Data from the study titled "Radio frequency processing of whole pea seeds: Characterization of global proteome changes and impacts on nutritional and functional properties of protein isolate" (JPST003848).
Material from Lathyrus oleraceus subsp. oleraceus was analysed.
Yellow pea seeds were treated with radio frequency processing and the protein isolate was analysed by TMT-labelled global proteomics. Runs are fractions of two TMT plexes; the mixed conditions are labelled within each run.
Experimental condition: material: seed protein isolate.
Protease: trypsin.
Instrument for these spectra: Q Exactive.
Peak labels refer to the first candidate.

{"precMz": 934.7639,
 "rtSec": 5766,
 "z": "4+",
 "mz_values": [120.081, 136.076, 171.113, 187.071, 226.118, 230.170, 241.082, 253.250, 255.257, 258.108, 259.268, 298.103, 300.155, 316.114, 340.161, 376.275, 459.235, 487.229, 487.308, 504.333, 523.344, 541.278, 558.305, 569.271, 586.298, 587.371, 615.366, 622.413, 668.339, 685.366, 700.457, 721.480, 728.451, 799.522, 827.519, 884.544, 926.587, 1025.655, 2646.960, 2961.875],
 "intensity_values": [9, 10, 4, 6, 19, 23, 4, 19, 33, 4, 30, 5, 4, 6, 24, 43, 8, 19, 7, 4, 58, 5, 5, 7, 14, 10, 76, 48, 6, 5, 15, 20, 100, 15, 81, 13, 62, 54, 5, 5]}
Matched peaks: 728.451 (b4), 827.519 (b5), 615.366 (b3), 926.587 (b6), 523.344 (y2), 1025.655 (b7), 622.413 (y3), 376.275 (y1), 340.161 (internal PQN), 230.170 (whole tag), 721.480 (y4), 226.118 (internal PQ), 487.229 (internal PQNF), 799.522 (a5), 700.457 (a4), 586.298 (internal PQNFV), 884.544 (y5), 136.076 (Imm-Y), 587.371 (a3), 120.081 (Imm-F), 487.308 (b2), 316.114 (internal GEE), 187.071 (internal GE), 685.366 (internal PQNFVV), 298.103 (internal GEE-H2O), 258.108 (internal EQ), 300.155 (internal VAE), 171.113 (internal VA)
Proposed sequence: [TMT6plex]-K[Lactyl]GQLVVVPQNFVVAEQAGEEEGLEYVVFK[TMT6plex]
Match confidence: 0.40
Lower-ranked matches: other 0.60
Neutral mass: 3735.026 Da